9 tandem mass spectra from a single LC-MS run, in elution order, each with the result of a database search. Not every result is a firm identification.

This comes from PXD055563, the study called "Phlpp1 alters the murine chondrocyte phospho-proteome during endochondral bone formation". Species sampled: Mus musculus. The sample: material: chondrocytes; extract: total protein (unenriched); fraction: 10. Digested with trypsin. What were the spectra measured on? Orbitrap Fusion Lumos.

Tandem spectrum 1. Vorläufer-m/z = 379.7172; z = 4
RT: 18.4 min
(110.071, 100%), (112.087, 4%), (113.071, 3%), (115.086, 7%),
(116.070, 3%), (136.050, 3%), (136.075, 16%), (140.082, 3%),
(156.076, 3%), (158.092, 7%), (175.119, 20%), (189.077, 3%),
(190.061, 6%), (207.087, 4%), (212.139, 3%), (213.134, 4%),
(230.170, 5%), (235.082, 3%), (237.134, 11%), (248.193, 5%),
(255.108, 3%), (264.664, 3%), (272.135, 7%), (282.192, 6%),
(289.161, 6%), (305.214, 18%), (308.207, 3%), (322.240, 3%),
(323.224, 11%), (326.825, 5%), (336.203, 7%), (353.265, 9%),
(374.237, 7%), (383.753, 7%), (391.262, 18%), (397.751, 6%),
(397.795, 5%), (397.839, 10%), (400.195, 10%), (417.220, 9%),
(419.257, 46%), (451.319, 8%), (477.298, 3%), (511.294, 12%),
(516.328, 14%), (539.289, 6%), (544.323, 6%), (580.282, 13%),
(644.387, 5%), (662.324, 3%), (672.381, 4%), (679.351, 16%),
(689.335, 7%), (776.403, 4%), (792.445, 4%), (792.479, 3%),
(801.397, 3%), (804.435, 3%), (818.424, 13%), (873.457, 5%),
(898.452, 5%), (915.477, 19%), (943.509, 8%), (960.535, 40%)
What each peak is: 175.119 is y1 | 289.161 is y2 | 417.220 is y3 | 580.282 is y4 | 679.351 is y5 | 960.535 is y7 | 419.257 is b1 | 158.092 is y1-NH3 | 272.135 is y2-NH3 | 400.195 is y3-NH3 | 662.324 is y5-NH3 | 943.509 is y7-NH3 | 539.289 is b2-NH3 | 391.262 is a1 | 282.192 is PR(me2) internal | 544.323 is PR(me2)VY internal | 672.381 is PR(me2)VYQ internal | 110.071 is imm H | 112.087 is imm R-NH3 | 136.075 is imm Y | 305.214 is intact tag
Proposed peptide: (tmtpro)-NHPR(me2)VYQNR
Confidence in the match: fairly high, 85%
Molecular formula: C60[13C]7H107N21[15N]2O17
Taxon: Mus musculus

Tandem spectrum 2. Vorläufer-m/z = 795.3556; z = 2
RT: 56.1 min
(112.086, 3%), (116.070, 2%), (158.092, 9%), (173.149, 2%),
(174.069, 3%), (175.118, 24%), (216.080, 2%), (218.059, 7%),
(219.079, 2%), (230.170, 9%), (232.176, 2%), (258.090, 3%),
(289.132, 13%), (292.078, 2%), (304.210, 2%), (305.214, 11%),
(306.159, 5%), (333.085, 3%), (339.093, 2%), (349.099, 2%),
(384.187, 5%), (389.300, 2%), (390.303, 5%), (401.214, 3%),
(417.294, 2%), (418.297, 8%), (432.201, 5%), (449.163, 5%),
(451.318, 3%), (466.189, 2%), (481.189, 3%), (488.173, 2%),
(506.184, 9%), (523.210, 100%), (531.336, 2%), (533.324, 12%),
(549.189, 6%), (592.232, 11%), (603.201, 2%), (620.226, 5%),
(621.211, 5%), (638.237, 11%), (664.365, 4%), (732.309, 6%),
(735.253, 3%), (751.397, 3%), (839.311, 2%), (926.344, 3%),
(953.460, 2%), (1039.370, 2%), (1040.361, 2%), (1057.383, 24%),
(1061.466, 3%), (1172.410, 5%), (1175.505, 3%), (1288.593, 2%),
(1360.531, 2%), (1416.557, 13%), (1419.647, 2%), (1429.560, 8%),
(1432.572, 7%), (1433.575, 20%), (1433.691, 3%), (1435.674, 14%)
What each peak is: 175.118 is y1 | 306.159 is y2 | 466.189 is y3 | 523.210 is y4 | 638.237 is y5 | 839.311 is y7 | 926.344 is y8 | 1057.383 is y9 | 1172.410 is y10 | 418.297 is b1 | 533.324 is b2 | 664.365 is b3 | 751.397 is b4 | 158.092 is y1-NH3 | 289.132 is y2-NH3 | 449.163 is y3-NH3 | 506.184 is y4-NH3 | 621.211 is y5-NH3 | 735.253 is y6-NH3 | 1039.370 is y9-H2O | 1040.361 is y9-NH3 | 390.303 is a1 | 218.059 is GC(cam) internal | 219.079 is MS internal | 292.078 is C(cam)M internal | 333.085 is N(deam)GC(cam) internal | 349.099 is GC(cam)M internal | 112.086 is imm R-NH3 | 305.214 is intact tag
Proposed peptide: (tmtpro)-IDMSSNN(deam)GC(cam)MR
Confidence in the match: high, 99%
Molecular formula: C55[13C]7H105N17[15N]2O23S3
Taxon: Mus musculus

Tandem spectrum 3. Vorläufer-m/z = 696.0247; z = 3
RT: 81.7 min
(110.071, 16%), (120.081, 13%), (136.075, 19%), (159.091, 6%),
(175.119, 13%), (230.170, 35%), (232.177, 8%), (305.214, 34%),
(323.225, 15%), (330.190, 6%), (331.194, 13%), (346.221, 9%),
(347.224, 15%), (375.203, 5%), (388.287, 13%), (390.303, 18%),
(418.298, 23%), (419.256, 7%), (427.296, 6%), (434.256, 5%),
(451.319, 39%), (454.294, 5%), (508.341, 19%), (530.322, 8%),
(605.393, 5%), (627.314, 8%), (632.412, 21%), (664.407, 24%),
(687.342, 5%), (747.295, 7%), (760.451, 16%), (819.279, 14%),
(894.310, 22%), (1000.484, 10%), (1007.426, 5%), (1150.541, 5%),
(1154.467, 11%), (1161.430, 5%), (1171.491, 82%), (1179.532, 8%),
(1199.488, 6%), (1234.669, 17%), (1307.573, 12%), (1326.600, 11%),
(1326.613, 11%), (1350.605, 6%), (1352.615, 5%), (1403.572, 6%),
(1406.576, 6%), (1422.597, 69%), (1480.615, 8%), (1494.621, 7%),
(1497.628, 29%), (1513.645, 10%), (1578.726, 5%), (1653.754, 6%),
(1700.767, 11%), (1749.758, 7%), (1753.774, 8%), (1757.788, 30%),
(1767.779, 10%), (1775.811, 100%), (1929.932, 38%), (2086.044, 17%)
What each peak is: 451.319 is y1 | 508.341 is y2 | 1000.484 is y6 | 1326.613 is y8 | 418.298 is b1 | 760.451 is b4 | 1578.726 is b10 | 390.303 is a1 | 2086.044 is prec | 136.075 is imm Y | 305.214 is intact tag
Proposed peptide: (tmtpro)-IINDYYPEEDGK(tmtpro) and a sodium ion in place of a proton (+21.982 Da), position not fixed by the fragments
Confidence in the match: low, 40%

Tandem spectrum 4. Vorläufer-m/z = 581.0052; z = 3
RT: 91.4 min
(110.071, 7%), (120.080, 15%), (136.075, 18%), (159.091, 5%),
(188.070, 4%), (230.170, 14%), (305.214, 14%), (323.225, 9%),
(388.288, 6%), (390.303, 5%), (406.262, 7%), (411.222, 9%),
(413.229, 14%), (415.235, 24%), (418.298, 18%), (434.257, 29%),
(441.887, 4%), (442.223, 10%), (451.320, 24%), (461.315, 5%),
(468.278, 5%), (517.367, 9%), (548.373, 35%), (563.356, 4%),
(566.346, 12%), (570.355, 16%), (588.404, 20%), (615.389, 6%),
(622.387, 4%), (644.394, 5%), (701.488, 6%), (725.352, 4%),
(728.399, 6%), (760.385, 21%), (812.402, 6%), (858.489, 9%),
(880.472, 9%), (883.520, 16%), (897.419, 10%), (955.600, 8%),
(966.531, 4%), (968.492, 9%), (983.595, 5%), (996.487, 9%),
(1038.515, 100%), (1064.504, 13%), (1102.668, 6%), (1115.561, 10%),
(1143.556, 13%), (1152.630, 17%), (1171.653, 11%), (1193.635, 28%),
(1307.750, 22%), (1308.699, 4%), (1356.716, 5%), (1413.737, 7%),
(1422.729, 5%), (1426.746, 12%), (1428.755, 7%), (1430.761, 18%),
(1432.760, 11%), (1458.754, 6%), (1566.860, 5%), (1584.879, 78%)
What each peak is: 451.320 is y1 | 548.373 is y2 | 883.520 is y5 | 1307.750 is y9 | 434.257 is b1 | 644.394 is b3 | 858.489 is b5 | 1193.635 is b8 | 406.262 is a1 | 305.214 is intact tag
Proposed peptide: (tmtpro)-EPLVDVVDPK(tmtpro) with a sodium ion in place of a proton (+21.982 Da) (unlocalised)
Confidence in the match: fairly high, 90%
Taxon: Mus musculus

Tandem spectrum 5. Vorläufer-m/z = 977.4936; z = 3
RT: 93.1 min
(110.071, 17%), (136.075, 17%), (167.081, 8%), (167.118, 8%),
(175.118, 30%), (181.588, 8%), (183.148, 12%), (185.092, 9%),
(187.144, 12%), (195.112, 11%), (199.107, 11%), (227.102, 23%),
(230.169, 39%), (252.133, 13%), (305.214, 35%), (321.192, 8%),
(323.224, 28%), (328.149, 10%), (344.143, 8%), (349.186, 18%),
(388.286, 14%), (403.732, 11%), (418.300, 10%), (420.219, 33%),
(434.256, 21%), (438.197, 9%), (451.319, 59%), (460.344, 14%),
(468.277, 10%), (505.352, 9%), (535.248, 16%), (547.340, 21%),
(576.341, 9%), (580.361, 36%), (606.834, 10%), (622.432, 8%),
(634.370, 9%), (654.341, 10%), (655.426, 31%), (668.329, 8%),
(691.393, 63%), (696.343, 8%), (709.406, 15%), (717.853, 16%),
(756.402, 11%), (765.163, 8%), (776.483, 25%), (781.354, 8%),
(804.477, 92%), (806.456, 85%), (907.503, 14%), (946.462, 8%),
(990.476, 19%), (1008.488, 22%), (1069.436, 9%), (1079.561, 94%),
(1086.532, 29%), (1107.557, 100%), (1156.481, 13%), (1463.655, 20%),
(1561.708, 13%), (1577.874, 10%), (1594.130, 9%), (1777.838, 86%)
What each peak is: 451.319 is y1 | 580.361 is y2 | 709.406 is y3 | 806.456 is y4 | 403.732 is y4^2 | 907.503 is y5 | 576.341 is b2 | 1008.488 is b6 | 1107.557 is b7 | 717.853 is b10^2 | 1777.838 is b13 | 691.393 is y3-H2O | 990.476 is b6-H2O | 1079.561 is a7 | 328.149 is PET internal | 344.143 is IDD internal | 305.214 is intact tag
Proposed peptide: (tmtpro)-RDEESSVPETIDDLMTPEEK(tmtpro) selected as M+2
Confidence in the match: high, 99%
Molecular formula: C111[13C]14H204N26[15N]4O47S
Taxon: Mus musculus

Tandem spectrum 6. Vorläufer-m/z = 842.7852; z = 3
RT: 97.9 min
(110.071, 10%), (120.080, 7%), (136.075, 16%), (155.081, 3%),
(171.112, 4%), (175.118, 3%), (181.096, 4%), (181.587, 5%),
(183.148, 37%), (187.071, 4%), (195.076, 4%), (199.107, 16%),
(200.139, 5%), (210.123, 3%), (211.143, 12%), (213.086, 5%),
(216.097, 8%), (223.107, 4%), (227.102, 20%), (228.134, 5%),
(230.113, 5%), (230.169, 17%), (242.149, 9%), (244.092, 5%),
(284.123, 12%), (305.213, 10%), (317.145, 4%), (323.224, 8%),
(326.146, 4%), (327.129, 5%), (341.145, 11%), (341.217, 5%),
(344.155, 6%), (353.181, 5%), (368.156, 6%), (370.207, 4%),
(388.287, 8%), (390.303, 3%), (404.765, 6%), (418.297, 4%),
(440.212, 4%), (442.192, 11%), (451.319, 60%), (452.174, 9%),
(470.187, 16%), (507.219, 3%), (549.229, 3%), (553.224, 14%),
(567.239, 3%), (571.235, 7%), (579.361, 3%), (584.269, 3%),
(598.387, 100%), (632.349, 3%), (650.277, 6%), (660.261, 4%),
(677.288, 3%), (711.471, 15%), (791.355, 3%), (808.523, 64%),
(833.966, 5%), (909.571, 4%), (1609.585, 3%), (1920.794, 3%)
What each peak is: 451.319 is y1 | 598.387 is y2 | 711.471 is y3 | 808.523 is y4 | 404.765 is y4^2 | 909.571 is y5 | 567.239 is b5 | 632.349 is y9-H2O^2 | 549.229 is b5-H2O | 677.288 is b6-H2O | 791.355 is b7-NH3 | 223.107 is a2 | 171.112 is TP-CO internal | 181.096 is TP-H2O internal | 183.148 is LP-CO internal | 187.071 is EG internal | 199.107 is TP internal | 200.139 is QV-CO internal | 211.143 is LP internal | 216.097 is TN internal | 227.102 is PE internal | 228.134 is QV internal | 230.113 is TQ internal | 242.149 is QI internal | 244.092 is EGG internal | 284.123 is PEG internal | 317.145 is TNT internal | 326.146 is NTQ-H2O internal | 341.145 is PEGG internal | 341.217 is IQV internal | 344.155 is NTQ internal | 370.207 is QIQ internal | 470.187 is PEGGE internal | 571.235 is PEGGET internal | 120.080 is imm F | 136.075 is imm Y | 305.213 is intact tag
Proposed peptide: YSTNTQIQVLPEGGETPIFK(tmtpro)
Confidence in the match: fairly high, 90%
Molecular formula: C108[13C]7H181N25[15N]2O36
Taxon: Mus musculus

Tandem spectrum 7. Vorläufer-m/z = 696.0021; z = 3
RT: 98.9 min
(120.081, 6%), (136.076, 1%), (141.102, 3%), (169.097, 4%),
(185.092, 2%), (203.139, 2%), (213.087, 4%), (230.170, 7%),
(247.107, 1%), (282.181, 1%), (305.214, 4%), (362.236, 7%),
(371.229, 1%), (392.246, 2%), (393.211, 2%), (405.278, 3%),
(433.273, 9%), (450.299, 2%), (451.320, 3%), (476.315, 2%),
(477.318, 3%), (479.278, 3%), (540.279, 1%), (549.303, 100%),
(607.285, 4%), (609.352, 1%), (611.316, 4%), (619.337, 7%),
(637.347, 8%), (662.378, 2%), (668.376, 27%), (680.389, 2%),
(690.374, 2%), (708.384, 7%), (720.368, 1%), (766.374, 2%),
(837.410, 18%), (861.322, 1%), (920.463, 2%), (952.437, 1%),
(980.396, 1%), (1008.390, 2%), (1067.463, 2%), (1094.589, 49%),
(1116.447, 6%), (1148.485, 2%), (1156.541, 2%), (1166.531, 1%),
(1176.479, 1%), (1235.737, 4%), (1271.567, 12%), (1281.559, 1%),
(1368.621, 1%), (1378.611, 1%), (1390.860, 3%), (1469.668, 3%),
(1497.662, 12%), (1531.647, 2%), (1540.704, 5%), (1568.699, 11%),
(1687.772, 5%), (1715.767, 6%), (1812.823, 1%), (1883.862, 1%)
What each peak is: 203.139 is y2 | 371.229 is y4 | 837.410 is y8 | 952.437 is y9 | 1067.463 is y10 | 1166.531 is y11 | 1281.559 is y12 | 1378.611 is y13 | 392.246 is b1 | 479.278 is b2 | 637.347 is b4 | 708.384 is b5 | 920.463 is b7 | 1497.662 is b12 | 1568.699 is b13 | 1715.767 is b14 | 1812.823 is b15 | 1883.862 is b16 | 619.337 is b4-H2O | 690.374 is b5-H2O | 609.352 is a4 | 680.389 is a5 | 1469.668 is a12 | 1540.704 is a13 | 1687.772 is a14 | 282.181 is PAL internal | 120.081 is imm F | 305.214 is intact tag
Proposed peptide: (tmtpro)-SSASAPDVDDPEAFPALA with a sodium ion in place of a proton (+21.982 Da) (unlocalised)
Confidence in the match: fairly high, 90%
Taxon: Mus musculus

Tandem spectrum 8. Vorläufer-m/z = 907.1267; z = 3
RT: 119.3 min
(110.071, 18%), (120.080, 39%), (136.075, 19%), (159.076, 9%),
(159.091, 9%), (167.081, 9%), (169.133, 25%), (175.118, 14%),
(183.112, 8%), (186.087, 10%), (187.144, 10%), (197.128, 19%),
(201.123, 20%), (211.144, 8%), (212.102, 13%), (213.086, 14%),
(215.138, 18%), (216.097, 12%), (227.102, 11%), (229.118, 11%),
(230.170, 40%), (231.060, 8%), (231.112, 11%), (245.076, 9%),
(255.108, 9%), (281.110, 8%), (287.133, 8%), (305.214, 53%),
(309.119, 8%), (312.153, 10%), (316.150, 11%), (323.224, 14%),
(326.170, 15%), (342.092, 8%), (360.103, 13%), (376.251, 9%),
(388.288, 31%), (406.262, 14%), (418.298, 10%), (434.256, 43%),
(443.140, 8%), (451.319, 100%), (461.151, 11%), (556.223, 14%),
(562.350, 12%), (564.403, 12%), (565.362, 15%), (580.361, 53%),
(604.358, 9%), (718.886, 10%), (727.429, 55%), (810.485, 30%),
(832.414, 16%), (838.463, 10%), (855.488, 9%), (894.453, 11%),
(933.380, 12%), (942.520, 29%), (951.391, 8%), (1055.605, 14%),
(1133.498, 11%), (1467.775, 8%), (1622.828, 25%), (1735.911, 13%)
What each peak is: 451.319 is y1 | 580.361 is y2 | 727.429 is y3 | 855.488 is y4 | 942.520 is y5 | 1055.605 is y6 | 215.138 is b2 | 951.391 is b8 | 562.350 is y2-H2O | 838.463 is y4-NH3 | 604.358 is y8-H2O^2 | 197.128 is b2-H2O | 326.170 is b3-H2O | 556.223 is b5-H2O | 933.380 is b8-H2O | 1133.498 is b10-H2O | 187.144 is a2 | 342.092 is EDD-H2O internal | 360.103 is EDD internal | 461.151 is TEDD internal | 120.080 is imm F | 305.214 is intact tag
Proposed peptide: LTEDDETFLSANASAVLSQFEK(tmtpro)
Confidence in the match: fairly high, 90%
Molecular formula: C113[13C]7H188N26[15N]2O43
Taxon: Mus musculus

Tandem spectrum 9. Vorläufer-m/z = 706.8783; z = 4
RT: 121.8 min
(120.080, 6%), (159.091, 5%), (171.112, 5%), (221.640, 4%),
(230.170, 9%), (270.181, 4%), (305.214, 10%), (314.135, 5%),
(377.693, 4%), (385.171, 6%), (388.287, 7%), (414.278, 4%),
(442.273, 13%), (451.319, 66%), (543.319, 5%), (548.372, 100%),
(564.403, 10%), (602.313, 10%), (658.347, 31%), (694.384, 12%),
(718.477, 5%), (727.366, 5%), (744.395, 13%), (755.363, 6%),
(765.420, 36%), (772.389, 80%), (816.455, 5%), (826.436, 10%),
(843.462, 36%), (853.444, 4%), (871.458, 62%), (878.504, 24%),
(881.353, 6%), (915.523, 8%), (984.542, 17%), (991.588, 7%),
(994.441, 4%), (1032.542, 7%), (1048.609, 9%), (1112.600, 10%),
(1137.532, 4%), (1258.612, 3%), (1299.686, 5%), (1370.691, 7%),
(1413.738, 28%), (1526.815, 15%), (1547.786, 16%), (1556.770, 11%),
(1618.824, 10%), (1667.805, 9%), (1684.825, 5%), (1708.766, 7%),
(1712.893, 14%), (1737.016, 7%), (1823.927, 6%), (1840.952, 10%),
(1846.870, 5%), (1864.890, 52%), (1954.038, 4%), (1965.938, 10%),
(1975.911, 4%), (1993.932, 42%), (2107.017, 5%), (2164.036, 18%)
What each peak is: 451.319 is y1 | 548.372 is y2 | 718.477 is y4 | 1299.686 is y9 | 1413.738 is y10 | 1526.815 is y11 | 1712.893 is y12 | 1840.952 is y13 | 1954.038 is y14 | 442.273 is b1 | 221.640 is b1^2 | 543.319 is b2 | 658.347 is b3 | 772.389 is b4 | 871.458 is b5 | 984.542 is b6 | 1112.600 is b7 | 1864.890 is b13 | 1993.932 is b14 | 2107.017 is b15 | 2164.036 is b16 | 1823.927 is y13-NH3 | 755.363 is b4-NH3 | 377.693 is b4-H2O^2 | 853.444 is b5-H2O | 1846.870 is b13-H2O | 1975.911 is b14-H2O | 414.278 is a1 | 744.395 is a4 | 843.462 is a5 | 1965.938 is a14 | 171.112 is IG internal | 159.091 is imm W | 305.214 is intact tag
Proposed peptide: (tmtpro)-HTDNVIQWLNAMDEIGLPK(tmtpro) + a sodium ion in place of a proton (+21.982 Da) (site open)
Confidence in the match: fairly high, 90%